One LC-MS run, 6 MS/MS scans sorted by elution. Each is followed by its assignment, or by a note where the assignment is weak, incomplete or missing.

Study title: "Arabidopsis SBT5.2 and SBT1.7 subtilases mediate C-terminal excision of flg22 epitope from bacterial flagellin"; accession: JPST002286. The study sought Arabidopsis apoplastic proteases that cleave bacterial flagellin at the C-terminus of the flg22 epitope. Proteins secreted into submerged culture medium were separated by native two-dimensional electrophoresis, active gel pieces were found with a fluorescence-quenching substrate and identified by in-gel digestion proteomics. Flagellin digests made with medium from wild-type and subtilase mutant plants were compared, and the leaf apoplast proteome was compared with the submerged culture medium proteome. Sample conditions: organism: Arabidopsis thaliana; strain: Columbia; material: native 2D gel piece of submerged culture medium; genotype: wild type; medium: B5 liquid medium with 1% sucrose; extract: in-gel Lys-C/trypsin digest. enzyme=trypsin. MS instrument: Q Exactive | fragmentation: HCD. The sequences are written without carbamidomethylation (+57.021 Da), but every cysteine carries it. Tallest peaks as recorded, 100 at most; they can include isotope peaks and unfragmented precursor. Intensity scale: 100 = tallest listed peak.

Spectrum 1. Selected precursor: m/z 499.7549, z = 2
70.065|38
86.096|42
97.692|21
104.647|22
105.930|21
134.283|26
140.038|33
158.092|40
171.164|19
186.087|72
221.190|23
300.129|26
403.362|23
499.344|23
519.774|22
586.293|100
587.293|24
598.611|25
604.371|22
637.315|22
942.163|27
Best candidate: NANIPNAER
ID confidence: fairly high
Peaks accounted for:
| m/z | ion |
|---|---|
| 70.065 | immonium P |
| 86.096 | immonium L/I |
| 158.092 | a2 |
| 186.087 | b2 |
| 300.129 | b3 |
| 586.293 | y5 |
| 587.293 | y5 iso1 |

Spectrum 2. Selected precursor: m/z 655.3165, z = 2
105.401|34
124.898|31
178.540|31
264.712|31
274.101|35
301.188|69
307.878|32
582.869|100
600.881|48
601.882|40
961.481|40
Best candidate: SDATYIDSGVPGK
ID confidence: low
Peaks accounted for:
| m/z | ion |
|---|---|
| 274.101 | b3 |
| 301.188 | y3 |

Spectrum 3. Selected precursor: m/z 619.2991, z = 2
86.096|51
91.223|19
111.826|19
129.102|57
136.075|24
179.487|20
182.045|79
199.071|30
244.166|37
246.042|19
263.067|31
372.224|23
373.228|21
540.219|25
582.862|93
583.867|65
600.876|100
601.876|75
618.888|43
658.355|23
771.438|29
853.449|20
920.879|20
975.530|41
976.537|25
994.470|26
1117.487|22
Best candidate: DM[Oxidation]GFINTAGPAK
ID confidence: fairly high
Peaks accounted for:
| m/z | ion |
|---|---|
| 86.096 | immonium L/I |
| 129.102 | y1-H2O |
| 199.071 | b2-CH4SO |
| 263.067 | b2 |
| 372.224 | y4 |
| 658.355 | y7 |
| 771.438 | y8 |
| 975.530 | y10 |
| 976.537 | y10 iso1 |

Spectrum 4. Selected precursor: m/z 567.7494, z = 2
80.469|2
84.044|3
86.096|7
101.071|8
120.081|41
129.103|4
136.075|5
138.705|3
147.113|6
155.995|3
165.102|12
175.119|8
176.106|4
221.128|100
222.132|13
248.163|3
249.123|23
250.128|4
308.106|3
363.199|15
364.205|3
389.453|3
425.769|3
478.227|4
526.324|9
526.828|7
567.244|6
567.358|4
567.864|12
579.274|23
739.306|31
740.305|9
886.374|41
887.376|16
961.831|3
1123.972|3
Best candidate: TFFCTDTSR
ID confidence: high
Peaks accounted for:
| m/z | ion |
|---|---|
| 120.081 | immonium F |
| 175.119 | y1 |
| 221.128 | a2 |
| 222.132 | a2 iso1 |
| 249.123 | b2 |
| 250.128 | b2 iso1 |
| 308.106 | FC internal |
| 363.199 | y3 |
| 364.205 | y3 iso1 |
| 478.227 | y4 |
| 579.274 | y5 |
| 739.306 | y6 |
| 740.305 | y6 iso1 |
| 886.374 | y7 |
| 887.376 | y7 iso1 |

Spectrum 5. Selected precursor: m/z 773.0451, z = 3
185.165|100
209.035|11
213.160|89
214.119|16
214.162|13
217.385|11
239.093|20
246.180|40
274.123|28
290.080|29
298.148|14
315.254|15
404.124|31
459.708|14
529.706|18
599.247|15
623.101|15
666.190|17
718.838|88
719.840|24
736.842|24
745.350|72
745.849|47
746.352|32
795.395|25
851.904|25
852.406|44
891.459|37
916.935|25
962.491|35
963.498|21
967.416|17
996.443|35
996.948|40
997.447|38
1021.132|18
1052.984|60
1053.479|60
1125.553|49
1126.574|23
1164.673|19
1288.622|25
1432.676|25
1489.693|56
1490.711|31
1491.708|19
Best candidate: IVLCENVGGSYYASSARDEVK
ID confidence: high
Peaks accounted for:
| m/z | ion |
|---|---|
| 185.165 | a2 |
| 213.160 | b2 |
| 214.119 | NV internal |
| 214.162 | b2 iso1 |
| 246.180 | y2 |
| 274.123 | LC internal |
| 290.080 | CE internal |
| 404.124 | CEN internal |
| 736.842 | y14-NH3²⁺ |
| 745.350 | y14²⁺ |
| 745.849 | y14²⁺ iso1 |
| 746.352 | y14²⁺ iso2 |
| 851.904 | y16²⁺ |
| 852.406 | y16²⁺ iso1 |
| 891.459 | y8 |
| 962.491 | y9 |
| 963.498 | y9 iso1 |
| 996.443 | y18²⁺ |
| 996.948 | y18²⁺ iso1 |
| 997.447 | y18²⁺ iso2 |
| 1052.984 | y19²⁺ |
| 1053.479 | y19²⁺ iso1 |
| 1125.553 | y10 |
| 1288.622 | y11 |
| 1432.676 | y13 |
| 1489.693 | y14 |

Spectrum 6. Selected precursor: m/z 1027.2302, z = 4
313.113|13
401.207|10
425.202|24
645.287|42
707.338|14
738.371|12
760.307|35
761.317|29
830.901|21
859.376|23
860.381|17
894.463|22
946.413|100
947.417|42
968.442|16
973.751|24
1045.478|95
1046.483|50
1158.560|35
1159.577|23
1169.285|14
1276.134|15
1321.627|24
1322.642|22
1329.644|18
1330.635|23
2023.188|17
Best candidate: TIDASIHGVSGSGFTQTFEIDYQNSEYIVSVDGYYDK
ID confidence: fairly high
Peaks accounted for:
| m/z | ion |
|---|---|
| 401.207 | b4 |
| 425.202 | y3 |
| 645.287 | y5 |
| 738.371 | b7 |
| 760.307 | y6 |
| 761.317 | y6 iso1 |
| 859.376 | y7 |
| 860.381 | y7 iso1 |
| 894.463 | b9 |
| 946.413 | y8 |
| 947.417 | y8 iso1 |
| 968.442 | b19²⁺ |
| 1045.478 | y9 |
| 1046.483 | y9 iso1 |
| 1158.560 | y10 |
| 1321.627 | y11 |
| 1329.644 | b14 |